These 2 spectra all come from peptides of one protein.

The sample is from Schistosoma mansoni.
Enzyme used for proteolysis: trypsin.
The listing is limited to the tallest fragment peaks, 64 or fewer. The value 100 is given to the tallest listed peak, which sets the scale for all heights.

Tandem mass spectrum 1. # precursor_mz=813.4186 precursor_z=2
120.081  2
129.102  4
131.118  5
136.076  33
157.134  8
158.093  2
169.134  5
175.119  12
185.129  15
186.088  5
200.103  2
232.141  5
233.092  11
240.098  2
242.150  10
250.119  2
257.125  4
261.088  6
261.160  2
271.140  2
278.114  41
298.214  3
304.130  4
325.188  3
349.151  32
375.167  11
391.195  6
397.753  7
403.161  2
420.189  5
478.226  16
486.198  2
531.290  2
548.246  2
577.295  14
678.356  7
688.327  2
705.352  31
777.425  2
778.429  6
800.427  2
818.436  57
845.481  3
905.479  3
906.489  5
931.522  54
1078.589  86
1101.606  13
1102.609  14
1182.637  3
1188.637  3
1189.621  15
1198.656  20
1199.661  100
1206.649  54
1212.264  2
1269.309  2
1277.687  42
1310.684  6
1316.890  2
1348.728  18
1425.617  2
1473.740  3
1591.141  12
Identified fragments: 120.081 = imm F; 136.076 = imm Y; 158.093 = y1-17; 175.119 = y1; 186.088 = NA internal; 200.103 = AQ internal; 242.150 = LQ internal; 250.119 = a2; 257.125 = NAA internal; 261.088 = b2-17; 261.160 = FL internal; 271.140 = AAQ internal; 278.114 = b2; 349.151 = b3; 391.195 = y3; 403.161 = b4-17; 420.189 = b4; 478.226 = y4; 531.290 = y9-17(2+); 548.246 = b5; 577.295 = y5; 688.327 = y6-17; 705.352 = y6; 800.427 = y7-18; 818.436 = y7; 931.522 = y8; 1078.589 = y9; 1188.637 = y10-18; 1189.621 = y10-17; 1206.649 = y10; 1277.687 = y11; 1348.728 = y12
Rank 1: YNAAQFLLQVSSER (confidence 99%)

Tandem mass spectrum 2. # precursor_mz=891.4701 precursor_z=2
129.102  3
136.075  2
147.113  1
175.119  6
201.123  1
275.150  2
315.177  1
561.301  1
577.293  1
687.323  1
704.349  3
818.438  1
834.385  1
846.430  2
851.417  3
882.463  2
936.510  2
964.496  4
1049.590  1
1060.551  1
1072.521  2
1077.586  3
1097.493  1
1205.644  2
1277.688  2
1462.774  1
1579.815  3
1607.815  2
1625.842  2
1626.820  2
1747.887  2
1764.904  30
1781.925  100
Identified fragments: 136.075 = imm Y; 175.119 = y1; 577.293 = y5; 687.323 = b6-17; 704.349 = b6; 818.438 = y7; 834.385 = b7-17; 851.417 = b7; 882.463 = parent-18(2+); 936.510 = a8; 964.496 = b8; 1049.590 = a9; 1060.551 = b9-17; 1077.586 = b9; 1205.644 = b10; 1277.688 = y11; 1462.774 = y13; 1579.815 = a14; 1607.815 = b14; 1625.842 = y14; 1781.925 = parent
Rank 1: RYNAAQFLLQVSSER (confidence 99%)

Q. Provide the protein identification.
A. Putative gelsolin (A0A3Q0KUI2).

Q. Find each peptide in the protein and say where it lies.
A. RYNAAQFLLQVSSER (218-232), YNAAQFLLQVSSER (219-232).

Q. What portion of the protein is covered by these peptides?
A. Coverage 4% (15/373 residues).